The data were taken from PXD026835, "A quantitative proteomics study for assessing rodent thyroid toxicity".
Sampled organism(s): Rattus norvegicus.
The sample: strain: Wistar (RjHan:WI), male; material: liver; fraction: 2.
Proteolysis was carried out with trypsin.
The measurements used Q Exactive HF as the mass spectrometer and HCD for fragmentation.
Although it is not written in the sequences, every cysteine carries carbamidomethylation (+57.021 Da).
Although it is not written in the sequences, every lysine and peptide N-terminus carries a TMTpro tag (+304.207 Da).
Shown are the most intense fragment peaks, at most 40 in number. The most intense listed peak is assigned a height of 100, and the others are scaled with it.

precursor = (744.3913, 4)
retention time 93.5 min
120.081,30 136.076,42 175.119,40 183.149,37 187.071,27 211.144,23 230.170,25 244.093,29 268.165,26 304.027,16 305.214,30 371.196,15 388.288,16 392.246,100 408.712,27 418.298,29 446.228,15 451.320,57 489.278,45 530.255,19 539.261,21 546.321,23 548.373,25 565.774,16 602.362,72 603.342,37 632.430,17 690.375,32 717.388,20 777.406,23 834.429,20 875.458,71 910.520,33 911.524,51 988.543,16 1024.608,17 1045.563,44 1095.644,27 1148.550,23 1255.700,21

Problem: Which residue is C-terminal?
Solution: Arginine, i.e. R.

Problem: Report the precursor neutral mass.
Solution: 2973.536 Da, i.e. (m/z − 1.00728) × 4.

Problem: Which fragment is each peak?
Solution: 175.119 y(1)+; 489.278 y(5)+; 602.362 y(6)+; 717.388 y(7)+; 875.458 y(9)+; 988.543 y(10)+; 1045.563 y(11)+; 1255.700 y(13)+; 392.246 b(1)+; 546.321 b(3)+; 603.342 b(4)+; 690.375 b(5)+; 777.406 b(6)+; 834.429 b(7)+; 1148.550 b(11)+; 183.149 int PL-CO; 187.071 int GE; 211.144 int PL; 244.093 int GGE; 268.165 int PLG; 371.196 int EGAL; 305.214 whole tag

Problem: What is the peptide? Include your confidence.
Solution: {"SPGGSSGGEGALIGSGGSPLGLGTDIGGSIR": "very high, 99%"}

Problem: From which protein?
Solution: Fatty-acid amide hydrolase 1 (Faah, P97612), residues 213 to 243.

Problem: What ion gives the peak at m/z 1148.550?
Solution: The ion at m/z 1148.550 is b(11)+, corresponding to the first 11 residues (SPGGSSGGEGA), charge 1+.

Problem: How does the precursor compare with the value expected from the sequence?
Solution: The calculated m/z comes out at 744.3905, for an error of +1.1 ppm.